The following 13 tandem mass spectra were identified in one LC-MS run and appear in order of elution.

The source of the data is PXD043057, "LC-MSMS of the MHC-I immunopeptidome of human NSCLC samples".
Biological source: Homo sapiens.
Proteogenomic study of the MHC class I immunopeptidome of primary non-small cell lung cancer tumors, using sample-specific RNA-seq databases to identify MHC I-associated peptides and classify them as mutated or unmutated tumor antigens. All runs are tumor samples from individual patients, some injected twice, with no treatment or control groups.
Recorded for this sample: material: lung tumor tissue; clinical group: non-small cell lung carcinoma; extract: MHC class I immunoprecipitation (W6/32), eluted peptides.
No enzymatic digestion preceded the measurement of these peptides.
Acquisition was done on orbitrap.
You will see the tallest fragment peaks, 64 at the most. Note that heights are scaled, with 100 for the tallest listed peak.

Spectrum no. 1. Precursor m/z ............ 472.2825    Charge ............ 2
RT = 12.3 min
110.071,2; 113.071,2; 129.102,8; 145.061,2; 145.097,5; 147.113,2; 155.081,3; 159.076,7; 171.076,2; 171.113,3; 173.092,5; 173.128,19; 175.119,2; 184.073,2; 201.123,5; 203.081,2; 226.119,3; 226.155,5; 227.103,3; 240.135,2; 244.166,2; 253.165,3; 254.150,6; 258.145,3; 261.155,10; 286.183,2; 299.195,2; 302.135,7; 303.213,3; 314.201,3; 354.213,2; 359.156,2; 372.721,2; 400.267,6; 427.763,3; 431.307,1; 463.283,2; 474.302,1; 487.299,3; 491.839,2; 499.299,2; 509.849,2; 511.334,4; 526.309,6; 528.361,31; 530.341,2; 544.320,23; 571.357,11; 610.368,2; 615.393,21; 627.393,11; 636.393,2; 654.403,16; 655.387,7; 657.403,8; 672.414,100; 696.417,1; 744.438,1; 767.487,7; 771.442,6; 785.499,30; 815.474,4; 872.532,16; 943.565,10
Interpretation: ATVTPQKAK (99%)
Modified residues: none
Precursor error: +0.7 ppm
Order taken from the database: Q6-A8
Ion assignments: 147.11 (y1); 474.30 (y4); 571.36 (y5); 286.18 (y5 2+); 672.41 (y6); 872.53 (y8); 173.09 (b2); 129.10 (y1-H2O); 201.12 (y2-NH3); 654.40 (y6-H2O); 655.39 (y6-NH3); 427.76 (y8-H2O 2+); 155.08 (b2-H2O); 254.15 (b3-H2O); 145.10 (a2); 244.17 (a3); 463.28 (prec-H2O 2+); 354.21 (internal-PQK)
Probably co-isolated: ASIGSPKRK (2+), giving 159.08 (b2); 303.21 (y2); 431.31 (y3); 528.36 (y4); 615.39 (y5); 785.50 (y7)

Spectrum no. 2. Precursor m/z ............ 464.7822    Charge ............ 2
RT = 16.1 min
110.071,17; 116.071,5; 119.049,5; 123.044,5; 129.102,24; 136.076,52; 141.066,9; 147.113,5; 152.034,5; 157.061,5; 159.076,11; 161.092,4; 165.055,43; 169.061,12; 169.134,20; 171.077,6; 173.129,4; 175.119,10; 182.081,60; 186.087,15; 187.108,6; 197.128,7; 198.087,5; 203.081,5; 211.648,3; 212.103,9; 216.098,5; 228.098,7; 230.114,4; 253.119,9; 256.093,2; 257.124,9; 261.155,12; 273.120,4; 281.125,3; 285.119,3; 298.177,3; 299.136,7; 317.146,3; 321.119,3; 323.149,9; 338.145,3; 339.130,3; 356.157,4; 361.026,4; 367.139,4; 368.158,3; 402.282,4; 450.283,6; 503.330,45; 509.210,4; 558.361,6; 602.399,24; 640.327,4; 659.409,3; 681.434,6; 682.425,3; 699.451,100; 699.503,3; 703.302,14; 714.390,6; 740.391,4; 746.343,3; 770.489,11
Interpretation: ASAPVTVKR (99%)
Modified residues: none
Precursor error: -0.3 ppm
Order taken from the database: A1-S2, V7-K8
Ion assignments: 175.12 (y1); 402.28 (y3); 503.33 (y4); 602.40 (y5); 699.45 (y6); 770.49 (y7); 159.08 (b2); 230.11 (b3); 681.43 (y6-H2O); 682.43 (y6-NH3); 141.07 (b2-H2O); 212.10 (b3-H2O); 298.18 (internal-PVT)

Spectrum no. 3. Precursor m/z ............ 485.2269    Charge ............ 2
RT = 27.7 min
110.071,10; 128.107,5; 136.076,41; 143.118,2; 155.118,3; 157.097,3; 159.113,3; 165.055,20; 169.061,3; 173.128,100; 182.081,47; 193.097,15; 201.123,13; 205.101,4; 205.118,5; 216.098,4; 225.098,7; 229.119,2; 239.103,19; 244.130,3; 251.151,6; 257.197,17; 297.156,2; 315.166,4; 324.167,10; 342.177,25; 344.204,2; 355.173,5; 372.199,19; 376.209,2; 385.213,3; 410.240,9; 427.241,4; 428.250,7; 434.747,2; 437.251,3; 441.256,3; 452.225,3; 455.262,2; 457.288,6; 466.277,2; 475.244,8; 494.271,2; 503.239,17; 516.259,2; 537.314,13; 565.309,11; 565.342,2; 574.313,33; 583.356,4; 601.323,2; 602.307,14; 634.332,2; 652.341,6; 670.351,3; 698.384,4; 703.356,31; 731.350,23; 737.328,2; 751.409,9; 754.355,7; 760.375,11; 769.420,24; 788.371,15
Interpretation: SQRMVEGY (99%)
Modified residues: none
Precursor error: +0.7 ppm
Order taken from the database: S1-Q2
Ion assignments: 182.08 (y1); 239.10 (y2); 754.36 (y6); 216.10 (b2); 372.20 (b3); 503.24 (b4); 602.31 (b5); 731.35 (b6); 788.37 (b7); 737.33 (y6-NH3); 355.17 (b3-NH3); 344.20 (a3); 475.24 (a4); 574.31 (a5); 703.36 (a6); 760.38 (a7); 516.26 (internal-RMVE); 136.08 (immonium Y)
Probably co-isolated: TVADKIHSV (2+), giving 201.12 (b2); 205.12 (y2); 342.18 (y3); 455.26 (y4); 583.36 (y5); 698.38 (y6); 769.42 (y7)

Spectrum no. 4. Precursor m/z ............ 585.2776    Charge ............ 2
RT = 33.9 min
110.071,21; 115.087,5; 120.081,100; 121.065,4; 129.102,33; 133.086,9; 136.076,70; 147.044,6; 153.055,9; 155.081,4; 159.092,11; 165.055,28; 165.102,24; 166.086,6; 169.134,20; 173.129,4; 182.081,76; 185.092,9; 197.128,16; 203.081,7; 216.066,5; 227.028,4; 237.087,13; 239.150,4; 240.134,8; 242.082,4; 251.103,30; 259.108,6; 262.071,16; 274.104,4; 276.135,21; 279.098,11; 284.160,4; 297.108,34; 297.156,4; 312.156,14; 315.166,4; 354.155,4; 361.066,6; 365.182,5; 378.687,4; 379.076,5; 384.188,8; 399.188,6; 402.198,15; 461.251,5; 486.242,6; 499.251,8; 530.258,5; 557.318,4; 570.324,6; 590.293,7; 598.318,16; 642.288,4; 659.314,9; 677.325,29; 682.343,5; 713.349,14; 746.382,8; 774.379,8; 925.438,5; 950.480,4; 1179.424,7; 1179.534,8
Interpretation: FQKGESPVDY (99%)
Modified residues: none
Precursor error: +0.5 ppm
Order taken from the database: F1-Q2, K3-G4
Ion assignments: 182.08 (y1); 297.11 (y2); 276.14 (b2); 461.25 (b4); 590.29 (b5); 677.33 (b6); 774.38 (b7); 279.10 (y2-H2O); 259.11 (b2-NH3); 659.31 (b6-H2O); 378.69 (b7-H2O 2+); 746.38 (a7); 169.13 (internal-PV-CO); 185.09 (internal-SP); 197.13 (internal-PV); 274.10 (internal-GES); 284.16 (internal-SPV); 297.16 (internal-KGE-H2O); 312.16 (internal-PVD); 315.17 (internal-KGE); 399.19 (internal-SPVD); 402.20 (internal-KGES); 120.08 (immonium F); 136.08 (immonium Y)

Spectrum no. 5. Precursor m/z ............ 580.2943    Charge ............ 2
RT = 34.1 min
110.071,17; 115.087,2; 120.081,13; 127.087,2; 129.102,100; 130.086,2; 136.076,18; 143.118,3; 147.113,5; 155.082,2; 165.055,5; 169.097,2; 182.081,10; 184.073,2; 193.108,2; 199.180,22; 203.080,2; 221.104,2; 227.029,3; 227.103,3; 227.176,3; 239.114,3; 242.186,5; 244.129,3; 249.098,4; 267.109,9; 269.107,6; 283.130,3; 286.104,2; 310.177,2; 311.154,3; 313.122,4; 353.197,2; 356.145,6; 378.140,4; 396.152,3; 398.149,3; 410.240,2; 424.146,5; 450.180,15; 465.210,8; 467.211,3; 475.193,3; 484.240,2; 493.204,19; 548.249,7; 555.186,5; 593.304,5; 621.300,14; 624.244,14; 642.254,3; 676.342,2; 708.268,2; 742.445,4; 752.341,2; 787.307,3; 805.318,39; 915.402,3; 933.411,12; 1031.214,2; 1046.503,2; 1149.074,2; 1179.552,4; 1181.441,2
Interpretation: ILKPEEHMY (99%)
Modified residues: none
Precursor error: -0.2 ppm
Order taken from the database: none
Ion assignments: 182.08 (y1); 313.12 (y2); 450.18 (y3); 708.27 (y5); 805.32 (y6); 933.41 (y7); 467.21 (y7 2+); 1046.50 (y8); 227.18 (b2); 787.31 (y6-H2O); 915.40 (y7-H2O); 199.18 (a2); 356.15 (internal-PEE); 378.14 (internal-EEH-H2O); 396.15 (internal-EEH); 398.15 (internal-EHM); 484.24 (internal-KPEE); 493.20 (internal-PEEH); 624.24 (internal-PEEHM); 110.07 (immonium H); 136.08 (immonium Y)

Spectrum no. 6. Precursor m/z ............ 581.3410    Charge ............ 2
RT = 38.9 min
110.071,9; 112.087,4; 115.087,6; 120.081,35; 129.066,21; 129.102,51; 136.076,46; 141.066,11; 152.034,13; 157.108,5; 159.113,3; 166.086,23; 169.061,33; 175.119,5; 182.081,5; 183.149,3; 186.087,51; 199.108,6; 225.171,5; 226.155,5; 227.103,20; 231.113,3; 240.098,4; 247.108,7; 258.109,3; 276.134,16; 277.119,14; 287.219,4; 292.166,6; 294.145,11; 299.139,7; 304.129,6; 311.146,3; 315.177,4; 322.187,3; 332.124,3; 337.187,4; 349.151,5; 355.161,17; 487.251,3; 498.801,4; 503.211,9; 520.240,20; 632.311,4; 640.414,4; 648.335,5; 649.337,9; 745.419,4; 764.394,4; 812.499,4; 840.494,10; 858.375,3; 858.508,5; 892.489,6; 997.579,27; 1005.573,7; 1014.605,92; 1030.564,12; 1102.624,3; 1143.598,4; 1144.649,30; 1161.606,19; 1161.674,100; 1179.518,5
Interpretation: RIKLEAERF (90%)
Modified residues: none
Precursor error: +0.7 ppm
Order taken from the database: L4-E5, A6-E7
Ion assignments: 166.09 (y1); 322.19 (y2); 764.39 (y6); 892.49 (y7); 1005.57 (y8); 640.41 (b5); 840.49 (b7); 498.80 (b8 2+); 812.50 (a7); 1161.67 (prec); 112.09 (immonium R-NH3); 120.08 (immonium F)

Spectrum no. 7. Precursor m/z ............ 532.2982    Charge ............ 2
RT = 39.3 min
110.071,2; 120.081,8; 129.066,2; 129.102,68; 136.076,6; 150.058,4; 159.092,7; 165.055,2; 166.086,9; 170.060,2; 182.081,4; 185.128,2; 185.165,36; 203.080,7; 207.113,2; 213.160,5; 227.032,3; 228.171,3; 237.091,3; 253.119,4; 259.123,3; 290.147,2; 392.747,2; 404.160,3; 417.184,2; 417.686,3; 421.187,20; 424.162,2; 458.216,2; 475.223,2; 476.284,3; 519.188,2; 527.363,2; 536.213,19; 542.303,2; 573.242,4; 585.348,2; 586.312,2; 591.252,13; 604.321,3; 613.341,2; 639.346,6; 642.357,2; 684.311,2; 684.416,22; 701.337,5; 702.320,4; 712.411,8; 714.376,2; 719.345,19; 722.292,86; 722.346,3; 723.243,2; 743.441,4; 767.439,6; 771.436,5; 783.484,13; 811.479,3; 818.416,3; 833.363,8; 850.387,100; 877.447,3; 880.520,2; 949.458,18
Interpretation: RQKEAVVSF (90%)
Modified residues: none
Precursor error: -0.3 ppm
Order taken from the database: R1-E4
Ion assignments: 166.09 (y1); 253.12 (y2); 542.30 (b4); 613.34 (b5); 712.41 (b6); 811.48 (b7); 585.35 (a5); 684.42 (a6); 783.48 (a7); 120.08 (immonium F)

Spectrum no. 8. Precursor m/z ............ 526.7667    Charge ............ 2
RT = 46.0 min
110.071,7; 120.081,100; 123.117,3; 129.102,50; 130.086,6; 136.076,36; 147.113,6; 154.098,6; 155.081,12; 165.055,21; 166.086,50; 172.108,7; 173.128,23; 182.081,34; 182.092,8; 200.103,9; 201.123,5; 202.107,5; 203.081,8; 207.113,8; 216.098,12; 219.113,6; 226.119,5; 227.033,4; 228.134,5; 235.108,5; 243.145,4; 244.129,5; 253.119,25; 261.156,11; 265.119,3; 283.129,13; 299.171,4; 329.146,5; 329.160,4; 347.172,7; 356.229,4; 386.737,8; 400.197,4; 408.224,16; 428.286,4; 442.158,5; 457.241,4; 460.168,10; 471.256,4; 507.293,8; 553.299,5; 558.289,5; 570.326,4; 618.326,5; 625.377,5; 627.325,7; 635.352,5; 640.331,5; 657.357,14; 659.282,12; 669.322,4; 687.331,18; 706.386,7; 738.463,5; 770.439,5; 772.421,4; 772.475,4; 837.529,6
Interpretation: KVQDSEISF (99%)
Modified residues: none
Precursor error: +0.2 ppm
Order taken from the database: K1-Q3
Ion assignments: 166.09 (y1); 253.12 (y2); 356.23 (b3); 471.26 (b4); 558.29 (b5); 687.33 (b6); 235.11 (y2-H2O); 669.32 (b6-H2O); 460.17 (internal-QDSE); 120.08 (immonium F)

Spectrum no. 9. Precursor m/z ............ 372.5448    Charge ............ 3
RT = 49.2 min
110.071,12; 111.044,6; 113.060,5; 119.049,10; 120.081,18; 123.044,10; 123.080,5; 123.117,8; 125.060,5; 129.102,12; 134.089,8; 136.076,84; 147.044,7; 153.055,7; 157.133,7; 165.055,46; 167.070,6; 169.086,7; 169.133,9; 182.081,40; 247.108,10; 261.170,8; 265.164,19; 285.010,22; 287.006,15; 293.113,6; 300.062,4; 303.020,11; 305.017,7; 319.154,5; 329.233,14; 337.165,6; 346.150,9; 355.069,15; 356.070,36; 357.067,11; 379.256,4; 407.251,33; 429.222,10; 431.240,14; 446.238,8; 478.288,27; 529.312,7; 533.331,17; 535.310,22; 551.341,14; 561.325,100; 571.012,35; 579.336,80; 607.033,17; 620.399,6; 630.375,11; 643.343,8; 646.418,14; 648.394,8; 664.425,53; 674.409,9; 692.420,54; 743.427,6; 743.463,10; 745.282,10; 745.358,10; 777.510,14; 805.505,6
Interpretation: RIHATLLEY (99%)
Modified residues: none
Precursor error: -0.8 ppm
Order taken from the database: R1-H3
Ion assignments: 182.08 (y1); 407.25 (b3); 478.29 (b4); 579.34 (b5); 692.42 (b6); 805.51 (b7); 293.11 (y2-H2O); 561.33 (b5-H2O); 674.41 (b6-H2O); 379.26 (a3); 551.34 (a5); 664.43 (a6); 777.51 (a7); 110.07 (immonium H); 136.08 (immonium Y)

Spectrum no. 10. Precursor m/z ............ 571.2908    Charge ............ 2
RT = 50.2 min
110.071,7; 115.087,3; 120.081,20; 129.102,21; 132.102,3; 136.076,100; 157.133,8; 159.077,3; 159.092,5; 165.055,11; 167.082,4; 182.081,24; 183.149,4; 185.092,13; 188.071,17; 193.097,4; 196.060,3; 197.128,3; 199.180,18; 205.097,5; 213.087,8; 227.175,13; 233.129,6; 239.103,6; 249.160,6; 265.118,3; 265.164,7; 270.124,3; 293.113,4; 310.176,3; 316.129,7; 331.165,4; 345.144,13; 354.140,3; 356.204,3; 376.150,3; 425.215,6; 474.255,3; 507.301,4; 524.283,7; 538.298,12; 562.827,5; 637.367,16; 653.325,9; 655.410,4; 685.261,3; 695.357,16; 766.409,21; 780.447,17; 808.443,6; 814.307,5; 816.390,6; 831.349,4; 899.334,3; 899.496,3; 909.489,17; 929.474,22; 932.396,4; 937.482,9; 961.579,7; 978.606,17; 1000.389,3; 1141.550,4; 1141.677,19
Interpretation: RQAPGQGLEW (90%)
Modified residues: none
Precursor error: -0.5 ppm
Order taken from the database: R1-A3, P4-G7
Ion assignments: 205.10 (y1); 356.20 (b3); 695.36 (b7); 808.44 (b8); 937.48 (b9); 316.13 (y2-H2O); 780.45 (a8); 909.49 (a9); 159.09 (immonium W)

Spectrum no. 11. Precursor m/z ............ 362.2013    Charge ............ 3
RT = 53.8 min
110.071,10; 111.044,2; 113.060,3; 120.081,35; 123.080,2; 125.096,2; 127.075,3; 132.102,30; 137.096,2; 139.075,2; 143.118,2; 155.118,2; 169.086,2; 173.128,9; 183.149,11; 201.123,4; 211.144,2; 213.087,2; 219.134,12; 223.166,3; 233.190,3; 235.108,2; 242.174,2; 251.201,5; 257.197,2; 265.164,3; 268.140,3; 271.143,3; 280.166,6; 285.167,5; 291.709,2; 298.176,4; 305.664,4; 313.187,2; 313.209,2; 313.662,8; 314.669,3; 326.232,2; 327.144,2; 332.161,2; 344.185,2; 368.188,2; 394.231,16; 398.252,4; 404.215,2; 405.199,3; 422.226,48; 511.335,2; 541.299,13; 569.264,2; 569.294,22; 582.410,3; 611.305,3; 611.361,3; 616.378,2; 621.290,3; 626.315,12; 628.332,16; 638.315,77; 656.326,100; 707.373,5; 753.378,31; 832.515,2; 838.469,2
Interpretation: RQHFSPLSL (99%)
Modified residues: none
Precursor error: -0.4 ppm
Order taken from the database: R1-Q2
Ion assignments: 132.10 (y1); 219.13 (y2); 285.17 (b2); 422.23 (b3); 569.29 (b4); 656.33 (b5); 753.38 (b6); 201.12 (y2-H2O); 268.14 (b2-NH3); 404.22 (b3-H2O); 405.20 (b3-NH3); 638.32 (b5-H2O); 368.19 (b6-H2O 2+); 394.23 (a3); 541.30 (a4); 628.33 (a5); 183.15 (internal-PL-CO); 211.14 (internal-PL); 235.11 (internal-FS); 280.17 (internal-SPL-H2O); 298.18 (internal-SPL); 332.16 (internal-FSP); 110.07 (immonium H); 120.08 (immonium F)

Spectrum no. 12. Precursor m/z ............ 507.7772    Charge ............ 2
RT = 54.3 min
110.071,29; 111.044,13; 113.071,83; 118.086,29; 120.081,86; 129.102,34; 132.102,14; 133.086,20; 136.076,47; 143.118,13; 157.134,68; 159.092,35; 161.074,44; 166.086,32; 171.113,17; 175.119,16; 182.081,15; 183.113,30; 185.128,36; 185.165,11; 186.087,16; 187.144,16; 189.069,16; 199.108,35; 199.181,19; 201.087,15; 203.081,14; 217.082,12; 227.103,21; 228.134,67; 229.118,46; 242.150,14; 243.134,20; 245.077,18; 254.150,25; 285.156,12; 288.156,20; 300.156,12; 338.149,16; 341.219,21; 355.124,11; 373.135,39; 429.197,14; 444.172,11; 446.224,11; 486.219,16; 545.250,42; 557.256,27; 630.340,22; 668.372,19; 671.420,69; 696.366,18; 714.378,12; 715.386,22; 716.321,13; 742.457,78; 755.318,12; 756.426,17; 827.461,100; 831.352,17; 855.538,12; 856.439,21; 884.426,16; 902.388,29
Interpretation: ALDEQLVQV (90%)
Modified residues: none
Precursor error: +0.5 ppm
Order taken from the database: A1-L2, L6-Q8
Ion assignments: 118.09 (y1); 185.13 (b2); 300.16 (b3); 429.20 (b4); 557.26 (b5); 228.13 (y2-H2O); 229.12 (y2-NH3); 157.13 (a2)

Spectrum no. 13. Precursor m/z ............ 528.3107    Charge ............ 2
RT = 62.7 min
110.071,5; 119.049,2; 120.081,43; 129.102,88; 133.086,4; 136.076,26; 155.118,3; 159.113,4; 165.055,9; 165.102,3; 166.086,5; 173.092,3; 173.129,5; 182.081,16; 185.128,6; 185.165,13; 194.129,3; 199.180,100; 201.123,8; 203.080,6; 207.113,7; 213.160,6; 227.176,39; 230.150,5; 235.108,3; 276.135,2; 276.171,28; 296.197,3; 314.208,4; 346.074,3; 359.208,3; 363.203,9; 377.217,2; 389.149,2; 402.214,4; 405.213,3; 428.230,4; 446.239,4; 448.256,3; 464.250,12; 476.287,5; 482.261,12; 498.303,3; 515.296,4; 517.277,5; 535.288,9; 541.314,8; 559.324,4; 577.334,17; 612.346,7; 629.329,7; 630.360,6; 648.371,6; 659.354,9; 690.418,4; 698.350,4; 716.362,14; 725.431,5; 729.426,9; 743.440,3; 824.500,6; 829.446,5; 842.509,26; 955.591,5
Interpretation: ILLSFKTAY (99%)
Modified residues: none
Precursor error: +0.5 ppm
Order taken from the database: K6-A8
Ion assignments: 182.08 (y1); 482.26 (y4); 629.33 (y5); 716.36 (y6); 829.45 (y7); 227.18 (b2); 235.11 (y2-H2O); 464.25 (y4-H2O); 698.35 (y6-H2O); 199.18 (a2); 173.09 (internal-TA); 173.13 (internal-LS-CO); 201.12 (internal-LS); 230.15 (internal-KT); 276.17 (internal-FK); 296.20 (internal-LLS-H2O); 314.21 (internal-LLS); 359.21 (internal-FKT-H2O); 363.20 (internal-SFK); 377.22 (internal-FKT); 448.26 (internal-FKTA); 476.29 (internal-LSFK); 120.08 (immonium F); 136.08 (immonium Y)